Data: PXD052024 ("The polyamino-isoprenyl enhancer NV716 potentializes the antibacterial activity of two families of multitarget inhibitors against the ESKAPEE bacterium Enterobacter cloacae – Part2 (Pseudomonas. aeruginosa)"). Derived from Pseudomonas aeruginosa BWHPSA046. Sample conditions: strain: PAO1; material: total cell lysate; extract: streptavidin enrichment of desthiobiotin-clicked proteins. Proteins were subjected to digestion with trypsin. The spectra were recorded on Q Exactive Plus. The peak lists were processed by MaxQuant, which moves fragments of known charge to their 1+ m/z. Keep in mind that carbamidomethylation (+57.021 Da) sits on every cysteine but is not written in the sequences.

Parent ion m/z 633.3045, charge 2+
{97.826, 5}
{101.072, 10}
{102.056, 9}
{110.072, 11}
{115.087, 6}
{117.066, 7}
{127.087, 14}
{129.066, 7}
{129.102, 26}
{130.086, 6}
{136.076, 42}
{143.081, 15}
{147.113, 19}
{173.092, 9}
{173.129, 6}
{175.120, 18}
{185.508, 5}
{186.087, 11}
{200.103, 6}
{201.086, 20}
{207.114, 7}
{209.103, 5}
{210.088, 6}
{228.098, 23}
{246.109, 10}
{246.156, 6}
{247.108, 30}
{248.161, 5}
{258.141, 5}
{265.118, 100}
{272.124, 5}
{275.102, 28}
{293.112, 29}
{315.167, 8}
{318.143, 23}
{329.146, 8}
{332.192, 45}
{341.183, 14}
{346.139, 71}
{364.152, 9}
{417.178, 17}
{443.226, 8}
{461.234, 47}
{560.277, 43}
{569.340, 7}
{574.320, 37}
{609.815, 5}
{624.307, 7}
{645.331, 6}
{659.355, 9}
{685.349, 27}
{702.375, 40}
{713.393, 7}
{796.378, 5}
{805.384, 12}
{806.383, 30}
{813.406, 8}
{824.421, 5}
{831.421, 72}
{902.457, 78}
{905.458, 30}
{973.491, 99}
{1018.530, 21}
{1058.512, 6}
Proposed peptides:
1. EYAAEQIEGQK: 99%
Mods: none; Calculated mass: 1264.5935 Da; Share of listed intensity explained: 74%; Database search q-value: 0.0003; Organism: Pseudomonas aeruginosa
Fragment assignments: 101.072 [Imm-Q], 102.056 [a1], 115.087 [internal AA-CO], 129.102 [y1-H2O], 130.086 [y1-NH3], 136.076 [Imm-Y], 143.081 [internal AA], 147.113 [y1], 173.092 [internal AE-CO], 186.087 [internal GQ], 201.086 [internal AE], 258.141 [y2-NH3], 265.118 [a2], 272.124 [internal AAE], 275.102 [b2-H2O], 293.112 [b2], 315.167 [y3-NH3], 329.146 [internal AEQ], 332.192 [y3], 346.139 [b3-H2O], 364.152 [b3], 417.178 [b4-H2O], 443.226 [y4-H2O], 461.234 [y4], 560.277 [y10-NH3^2+], 574.320 [y5], 624.307 [precursor-H2O^2+], 685.349 [y6-NH3], 702.375 [y6], 805.384 [b7], 813.406 [y7-H2O], 831.421 [y7], 902.457 [y8], 973.491 [y9]